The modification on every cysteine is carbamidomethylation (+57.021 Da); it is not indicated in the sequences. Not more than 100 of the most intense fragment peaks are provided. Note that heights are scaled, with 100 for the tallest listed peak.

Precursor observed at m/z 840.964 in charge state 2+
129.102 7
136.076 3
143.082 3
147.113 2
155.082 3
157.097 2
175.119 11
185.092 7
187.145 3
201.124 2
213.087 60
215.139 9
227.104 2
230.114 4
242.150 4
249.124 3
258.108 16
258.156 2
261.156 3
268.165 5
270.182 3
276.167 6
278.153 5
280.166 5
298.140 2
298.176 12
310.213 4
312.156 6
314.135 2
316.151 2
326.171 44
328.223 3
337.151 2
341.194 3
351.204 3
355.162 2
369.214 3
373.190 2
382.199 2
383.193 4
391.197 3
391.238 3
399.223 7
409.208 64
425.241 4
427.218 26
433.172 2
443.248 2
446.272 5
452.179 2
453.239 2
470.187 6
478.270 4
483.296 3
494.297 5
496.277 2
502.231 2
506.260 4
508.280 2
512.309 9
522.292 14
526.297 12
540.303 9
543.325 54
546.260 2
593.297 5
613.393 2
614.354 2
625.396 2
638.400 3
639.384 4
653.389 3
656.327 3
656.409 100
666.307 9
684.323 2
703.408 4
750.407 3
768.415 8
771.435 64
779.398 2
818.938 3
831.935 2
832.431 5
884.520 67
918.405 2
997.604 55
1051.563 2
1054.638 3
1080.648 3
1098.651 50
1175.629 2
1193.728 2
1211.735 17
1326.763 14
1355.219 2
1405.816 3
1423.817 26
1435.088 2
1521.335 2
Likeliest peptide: (carb)-DVPDLTLIDLPGITR
ID confidence: 99%
Mods: carbamylation on the N-terminus | Formula: C74H125N19O25 | From protein: Interferon-induced GTP-binding protein Mx1 (MX1, P20591) | Location: 170-184 | Neutral mass: 1679.913 Da
Identified fragments: int PG (155.082), y1 (175.119), int PD-CO (185.092), int LT-CO (187.145), int PD (213.087), int LT (215.139), a2 (230.114), b2 (258.108), y2-H2O (258.156), int LPG (268.165), y2 (276.167), int LTL-H2O (310.213), int VPD (312.156), int PDL (326.171), int LTL (328.223), b3-H2O (337.151), b3 (355.162), int PGIT (369.214), int DLPG (383.193), int VPDL (425.241), int PDLT (427.218), int DLTL (443.248), y4 (446.272), b4-H2O (452.179), b4 (470.187), y5-NH3 (526.297), int PDLTL (540.303), y5 (543.325), y6-H2O (638.400), y6-NH3 (639.384), int PDLTLI (653.389), a6 (656.327), y6 (656.409), b6-H2O (666.307), b6 (684.323), y13-H2O 2+ (703.408), y7 (771.435), b7-H2O (779.398), y8 (884.520), y9 (997.604), y10-H2O (1080.648), y10 (1098.651), y11-H2O (1193.728), y11 (1211.735), y12 (1326.763), y13-H2O (1405.816), y13 (1423.817)

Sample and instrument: Species: Homo sapiens. Experimental condition: clinical group: histologically normal; time: adult; material: CD4+ T cells; extract: basic reversed-phase peptide fractionation; method: basic reversed-phase fractionation, LTQ Orbitrap Elite; fraction: 13. The digesting enzyme was trypsin. The peptide ions were fragmented by HCD.